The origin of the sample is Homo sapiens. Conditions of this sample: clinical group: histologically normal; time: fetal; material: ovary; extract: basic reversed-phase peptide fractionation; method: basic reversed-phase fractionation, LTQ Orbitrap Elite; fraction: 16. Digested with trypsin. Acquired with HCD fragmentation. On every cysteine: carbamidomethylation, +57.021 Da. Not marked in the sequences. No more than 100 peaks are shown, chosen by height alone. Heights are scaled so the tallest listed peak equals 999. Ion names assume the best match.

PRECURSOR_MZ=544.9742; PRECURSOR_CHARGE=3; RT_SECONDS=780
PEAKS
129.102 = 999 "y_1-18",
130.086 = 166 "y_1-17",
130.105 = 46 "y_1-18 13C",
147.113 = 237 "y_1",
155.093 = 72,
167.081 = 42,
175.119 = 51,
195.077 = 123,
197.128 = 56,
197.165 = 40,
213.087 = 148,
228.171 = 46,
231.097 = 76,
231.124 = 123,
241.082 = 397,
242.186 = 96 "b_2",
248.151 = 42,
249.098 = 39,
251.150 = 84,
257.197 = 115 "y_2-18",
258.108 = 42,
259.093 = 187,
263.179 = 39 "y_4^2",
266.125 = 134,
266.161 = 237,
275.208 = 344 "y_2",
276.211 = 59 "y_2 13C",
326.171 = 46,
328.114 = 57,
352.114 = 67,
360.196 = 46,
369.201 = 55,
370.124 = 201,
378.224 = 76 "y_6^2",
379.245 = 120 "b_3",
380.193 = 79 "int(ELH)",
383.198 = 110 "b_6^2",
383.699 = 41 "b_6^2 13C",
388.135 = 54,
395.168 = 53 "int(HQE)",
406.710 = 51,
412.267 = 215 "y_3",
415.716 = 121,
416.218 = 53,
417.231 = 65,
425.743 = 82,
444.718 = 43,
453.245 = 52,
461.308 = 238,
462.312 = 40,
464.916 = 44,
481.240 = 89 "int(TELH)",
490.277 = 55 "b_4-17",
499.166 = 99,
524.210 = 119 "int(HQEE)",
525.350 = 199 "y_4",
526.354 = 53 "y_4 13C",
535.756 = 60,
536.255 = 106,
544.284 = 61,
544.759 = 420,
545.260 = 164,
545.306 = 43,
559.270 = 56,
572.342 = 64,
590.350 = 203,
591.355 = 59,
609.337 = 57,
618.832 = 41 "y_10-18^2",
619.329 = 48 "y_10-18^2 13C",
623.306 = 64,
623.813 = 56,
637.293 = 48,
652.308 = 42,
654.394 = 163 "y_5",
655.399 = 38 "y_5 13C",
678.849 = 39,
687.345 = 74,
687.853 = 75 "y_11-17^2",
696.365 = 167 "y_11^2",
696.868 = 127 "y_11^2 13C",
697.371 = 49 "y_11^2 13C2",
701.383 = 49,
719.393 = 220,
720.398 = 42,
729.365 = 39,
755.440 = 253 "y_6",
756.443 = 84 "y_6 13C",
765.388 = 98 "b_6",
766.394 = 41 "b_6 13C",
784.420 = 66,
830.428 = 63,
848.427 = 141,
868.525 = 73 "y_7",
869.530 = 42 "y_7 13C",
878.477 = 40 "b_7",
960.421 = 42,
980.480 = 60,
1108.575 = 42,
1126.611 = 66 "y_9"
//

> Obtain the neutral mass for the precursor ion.
The neutral mass is 1631.901 Da, from (m/z − 1.00728) × 3.

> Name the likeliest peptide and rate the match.
IKHQEELTELHKK
Assignment confidence: 99%

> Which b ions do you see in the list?
b2, b3, b6 and b7.

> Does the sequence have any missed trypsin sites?
2, C-terminal to K2 and K12.